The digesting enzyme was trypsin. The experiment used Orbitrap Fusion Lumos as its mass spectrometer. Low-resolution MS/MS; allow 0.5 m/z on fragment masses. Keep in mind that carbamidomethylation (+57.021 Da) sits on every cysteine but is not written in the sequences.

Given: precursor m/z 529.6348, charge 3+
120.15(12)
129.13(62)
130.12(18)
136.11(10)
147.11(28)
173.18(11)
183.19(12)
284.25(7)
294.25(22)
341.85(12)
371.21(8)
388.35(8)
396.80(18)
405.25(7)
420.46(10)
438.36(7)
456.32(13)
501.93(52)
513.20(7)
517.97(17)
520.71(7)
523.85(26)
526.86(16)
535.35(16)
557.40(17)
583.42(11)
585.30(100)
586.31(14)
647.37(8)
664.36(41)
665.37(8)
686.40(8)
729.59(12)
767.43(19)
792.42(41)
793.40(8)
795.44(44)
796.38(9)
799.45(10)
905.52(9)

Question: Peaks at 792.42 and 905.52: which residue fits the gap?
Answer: With a residue mass of 113.08, leucine or isoleucine (L/I) matches the gap of 113.10.

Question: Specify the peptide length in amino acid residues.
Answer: Number of residues: 13.

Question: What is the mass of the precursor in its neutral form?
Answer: 1585.883 Da, obtained as 3 × (m/z − 1.00728).

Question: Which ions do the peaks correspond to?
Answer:
immonium F 120.15
a1 or y1-H2O 129.13
y1 147.11
b5-H2O^2 284.25
y2 294.25
b6^2 341.85
y6^2 396.80
y3-NH3 405.25
b4-H2O 438.36
b4 456.32
y8^2 501.93
b9-H2O^2 517.97
parent-H2O^3 523.85
b9^2 526.86
y4 535.35
y9-H2O^2 or a5 557.40
b10^2 583.42
b5 585.30
b5 13C 586.31
b11^2 or y5-NH3 647.37
y5 664.36
y5 13C 665.37
y6 792.42
y6 13C 793.40
b7 795.44
b7 13C 796.38
y7 905.52

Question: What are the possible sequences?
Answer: RPTTEPLKEIQFK
How sure: near certain, 99%
Other possibilities: none found

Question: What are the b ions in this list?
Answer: b4, b5, b6, b7, b9 and b10.